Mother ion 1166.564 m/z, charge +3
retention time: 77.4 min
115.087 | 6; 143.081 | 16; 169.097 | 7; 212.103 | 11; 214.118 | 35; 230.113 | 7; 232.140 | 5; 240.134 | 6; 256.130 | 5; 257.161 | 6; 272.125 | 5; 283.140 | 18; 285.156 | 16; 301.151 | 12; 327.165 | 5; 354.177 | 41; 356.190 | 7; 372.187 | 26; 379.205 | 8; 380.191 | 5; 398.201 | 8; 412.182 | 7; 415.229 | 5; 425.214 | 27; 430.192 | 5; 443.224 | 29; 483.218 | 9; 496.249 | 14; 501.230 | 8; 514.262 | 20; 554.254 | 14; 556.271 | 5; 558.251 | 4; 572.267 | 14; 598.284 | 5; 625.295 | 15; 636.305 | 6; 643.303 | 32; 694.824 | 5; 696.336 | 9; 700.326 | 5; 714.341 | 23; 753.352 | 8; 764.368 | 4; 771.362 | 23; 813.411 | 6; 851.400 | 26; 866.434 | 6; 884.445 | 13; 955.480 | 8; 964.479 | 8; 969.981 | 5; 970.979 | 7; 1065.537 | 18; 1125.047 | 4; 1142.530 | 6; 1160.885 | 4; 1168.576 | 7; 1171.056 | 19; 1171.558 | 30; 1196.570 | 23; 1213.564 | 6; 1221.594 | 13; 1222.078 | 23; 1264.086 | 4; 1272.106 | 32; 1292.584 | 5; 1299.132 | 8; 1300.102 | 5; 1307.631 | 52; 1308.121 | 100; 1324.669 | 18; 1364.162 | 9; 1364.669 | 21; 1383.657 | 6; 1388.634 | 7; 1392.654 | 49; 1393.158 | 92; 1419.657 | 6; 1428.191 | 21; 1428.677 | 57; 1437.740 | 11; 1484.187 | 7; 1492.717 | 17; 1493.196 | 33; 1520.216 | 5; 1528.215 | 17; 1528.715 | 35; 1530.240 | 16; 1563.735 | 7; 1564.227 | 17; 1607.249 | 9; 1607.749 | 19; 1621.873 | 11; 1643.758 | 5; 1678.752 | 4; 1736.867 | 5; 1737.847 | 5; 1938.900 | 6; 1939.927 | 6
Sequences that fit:
#1 AAAASAAEAGIATTGTEDSDDALLKMTISQQEFGR | 99%
Modified residues: none | Calculated mass: 3496.6628 Da | Bonds covered: 25 of 34 | Protein match: 26S proteasome non-ATPase regulatory subunit 4 (PSMD4, P55036) | Location: 238-272 | Taxon: Homo sapiens | Measured neutral mass: 3496.670 Da | Residues the ladder does not order: T16-D18, S19-D21, A22-L23, Q31-E32, G34-R35
Interpreted peaks:
- y26++ 13C, 1393.158
- y24++, 1307.631
- y26++, 1392.654
- b5-H2O, 354.177
- y29++ 13C, 1528.715
- b3, 214.118
- y23++, 1272.106
- b8, 643.303
- y21++ 13C, 1171.558
- b6, 443.224
- b6-H2O, 425.214
- y7, 851.400
- b5, 372.187
- b10, 771.362
- y10, 1196.570
- b9, 714.341
- y25++ 13C, 1364.669
- y27++, 1428.191
- b7, 514.262
- y21++, 1171.056
- y31++ 13C, 1607.749
- y11, 1324.669
- y9, 1065.537
- y30++ 13C, 1564.227
- y28++, 1492.717
- y29++, 1528.215
- b2, 143.081
- b4, 285.156
- b8-H2O, 625.295
- b7-H2O, 496.249
- b11, 884.445
- int(AAAS), 301.151
- y12, 1437.740
- y14, 1621.873
- int(AAS-H2O), 212.103
- b9-H2O, 696.336
- y25++, 1364.162
- y31++, 1607.249
- y8, 964.479
- b12, 955.480
- b10-H2O, 753.352
- y3, 379.205
- y30++, 1563.735
- int(AAS), 230.113
- y28-NH3++, 1484.187
- y20++, 1142.530
- y5, 636.305
- a2, 115.087
- a4, 257.161
- b11-H2O, 866.434
- y26-H2O++, 1383.657
- y27-NH3++, 1419.657
- a6, 415.229
- y2, 232.140
- y17++, 969.981
- int(AAE), 272.125
- p-NH3+++, 1160.885
- y6, 764.368

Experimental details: Source species: Homo sapiens. Conditions of this sample: extract: whole proteome; method: triplex SILAC (light/medium/heavy), basic reversed-phase fractionation, Q Exactive; silac mix: light DMSO, medium lenalidomide 1 uM, heavy lenalidomide 10 uM; fraction: 02. Protease for the digest: trypsin. The data were collected using HCD fragmentation.